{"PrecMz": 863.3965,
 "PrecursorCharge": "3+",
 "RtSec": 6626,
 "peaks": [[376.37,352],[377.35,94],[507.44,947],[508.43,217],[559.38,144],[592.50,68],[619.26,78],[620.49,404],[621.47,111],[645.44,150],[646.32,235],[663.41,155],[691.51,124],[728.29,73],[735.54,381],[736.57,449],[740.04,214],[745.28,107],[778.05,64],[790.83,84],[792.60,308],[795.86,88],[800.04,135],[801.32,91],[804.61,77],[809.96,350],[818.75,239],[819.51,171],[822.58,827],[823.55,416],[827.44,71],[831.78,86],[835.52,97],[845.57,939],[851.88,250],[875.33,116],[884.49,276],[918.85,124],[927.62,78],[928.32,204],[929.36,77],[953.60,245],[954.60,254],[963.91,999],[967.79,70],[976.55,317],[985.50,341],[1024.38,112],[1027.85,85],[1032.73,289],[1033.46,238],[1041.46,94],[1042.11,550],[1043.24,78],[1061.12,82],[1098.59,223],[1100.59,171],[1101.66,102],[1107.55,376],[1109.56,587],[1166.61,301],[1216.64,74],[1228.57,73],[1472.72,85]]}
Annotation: 376.37 [y1 +K[TMT6plex]], 507.44 [y2 +M], 620.49 [y3 +L], 735.54 [y4 +D], 822.58 [y5 +S], 953.60 [y6 +M], 1100.59 [y7 +F], 1472.72 [y10 +EQD], 963.91 [y17++], 740.04 [y20+++ +PGH], 778.05 [y21+++ +N], 663.41 [b6], 745.28 [b16++], 818.75 [b17++ +F], 804.61 [y5-H2O], 954.60 [y17-H2O++], 645.44 [b6-H2O], 646.32 [b6-NH3], 1228.57 [b14-NH3], 1041.46 [b21++ or b12-H2O], 377.35 [y1 isotope], 508.43 [y2 isotope], 621.47 [y3 isotope], 823.55 [y5 isotope], 1101.66 [y7 isotope]
Shortlist:
  QENPGHPGGAGGGEQDFMSDLMK[TMT6plex] | 90%
Modified residues: a TMT 6/10/11-plex tag on K23
Chemical formula: C105[13C]4H167N30[15N]O38S2
Error: +1.6 ppm
Intensity explained: 46%
Bond coverage: 11 of 22
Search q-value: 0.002
Protein's organism: Homo sapiens
Precursor neutral mass: 2587.168 Da
Residues whose order the peaks leave open: Q1-E2, P4-H6, P7-G13, E14-D16

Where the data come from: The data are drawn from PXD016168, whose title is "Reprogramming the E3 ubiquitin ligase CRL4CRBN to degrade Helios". This one is from Homo sapiens. Conditions of this sample: run type: fraction series; strain: Jurkat; material: cells; health: T-cell acute lymphoblastic leukemia cell line; time: 4 hours; tmt channels: vehicle (DMSO) x3, ALV1 1 µM, ALV2 1 µM; fraction: 20. The proteins had been digested by trypsin. These are CID spectra acquired on Orbitrap Fusion Lumos. Low-resolution MS/MS; allow 0.5 m/z on fragment masses.